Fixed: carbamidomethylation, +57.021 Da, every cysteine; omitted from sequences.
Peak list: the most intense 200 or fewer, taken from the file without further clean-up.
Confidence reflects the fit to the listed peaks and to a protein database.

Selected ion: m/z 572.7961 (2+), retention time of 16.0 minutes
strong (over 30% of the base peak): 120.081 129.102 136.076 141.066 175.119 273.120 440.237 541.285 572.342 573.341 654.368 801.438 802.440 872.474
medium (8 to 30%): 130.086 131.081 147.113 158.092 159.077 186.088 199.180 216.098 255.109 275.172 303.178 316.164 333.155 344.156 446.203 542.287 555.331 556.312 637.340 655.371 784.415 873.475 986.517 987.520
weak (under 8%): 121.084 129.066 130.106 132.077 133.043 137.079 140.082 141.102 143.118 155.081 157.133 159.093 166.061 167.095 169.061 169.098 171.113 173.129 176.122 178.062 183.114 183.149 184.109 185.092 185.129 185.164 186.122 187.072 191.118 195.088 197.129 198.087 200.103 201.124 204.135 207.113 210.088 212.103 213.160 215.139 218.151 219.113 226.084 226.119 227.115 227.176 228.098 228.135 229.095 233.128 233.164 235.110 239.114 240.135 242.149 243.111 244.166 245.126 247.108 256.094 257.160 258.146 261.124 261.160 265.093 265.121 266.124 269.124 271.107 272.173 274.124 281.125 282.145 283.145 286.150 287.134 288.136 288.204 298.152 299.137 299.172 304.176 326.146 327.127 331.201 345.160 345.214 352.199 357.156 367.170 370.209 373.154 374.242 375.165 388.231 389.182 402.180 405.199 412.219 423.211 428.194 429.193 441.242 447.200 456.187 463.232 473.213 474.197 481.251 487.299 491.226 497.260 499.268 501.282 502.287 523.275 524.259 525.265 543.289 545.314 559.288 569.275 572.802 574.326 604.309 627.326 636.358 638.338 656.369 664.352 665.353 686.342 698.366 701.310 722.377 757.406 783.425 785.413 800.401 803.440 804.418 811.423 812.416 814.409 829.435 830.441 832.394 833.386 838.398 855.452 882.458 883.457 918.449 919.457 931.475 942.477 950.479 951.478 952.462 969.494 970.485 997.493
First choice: GTNAFLTHQR 99%
Modified residues: none
Formula: C49H77N17O15
Calculated mass: 1143.5785 Da
Protein match: Metalloendopeptidase (MEP1B, A0A8V0XBQ7)
Residues: 569-578
Organism: Gallus gallus
Order taken from the database: G1-T2
Matched peaks:
120.081: imm. F
121.084: imm. F 13C
131.081: a2
141.066: b2-H2O
158.092: y1-NH3
159.077: b2
175.119: y1
176.122: y1 13C
186.088: internal-NA
191.118: internal-AF-CO
197.129: internal-LT-H2O
198.087: internal-TN-H2O
215.139: internal-LT
216.098: internal-TN
219.113: internal-AF
233.164: internal-FL-CO
239.114: internal-TH
245.126: a3
255.109: b3-H2O
256.094: b3-NH3
261.160: internal-FL
266.124: internal-HQ
269.124: internal-TNA-H2O
273.120: b3
274.124: b3 13C
286.150: y2-NH3
287.134: internal-TNA
303.178: y2
316.164: a4
326.146: b4-H2O
327.127: b4-NH3
333.155: internal-NAF
344.156: b4
345.160: b4 13C
352.199: internal-LTH
367.170: internal-THQ
423.211: y3-NH3
440.237: y3
441.242: y3 13C
463.232: a5
473.213: b5-H2O
474.197: b5-NH3
491.226: b5
499.268: internal-FLTH
523.275: y4-H2O
524.259: y4-NH3
525.265: y4-NH3 13C
541.285: y4
542.287: y4 13C
543.289: y4 13C2
604.309: b6
636.358: y5-H2O
637.340: y5-NH3
638.338: y5-NH3 13C
654.368: y5
655.371: y5 13C
656.369: y5 13C2
783.425: y6-H2O
784.415: y6-NH3
785.413: y6-NH3 13C
801.438: y6
802.440: y6 13C
803.440: y6 13C2
855.452: y7-NH3
872.474: y7
873.475: y7 13C
952.462: b9-H2O
969.494: y8-NH3
986.517: y8
987.520: y8 13C

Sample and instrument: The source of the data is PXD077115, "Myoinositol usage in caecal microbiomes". Organism of origin: Gallus gallus. Conditions of this sample: material: enrichment culture cell pellet from caecal digesta; treatment: 13C-labelled myo-inositol, 1 mM; dose: 1 mM; time: 8 hour incubation; medium: anaerobic minimal medium, 39 °C. Digestion was done with trypsin. Mass spectrometer: Q Exactive HF. Fragmentation method: HCD.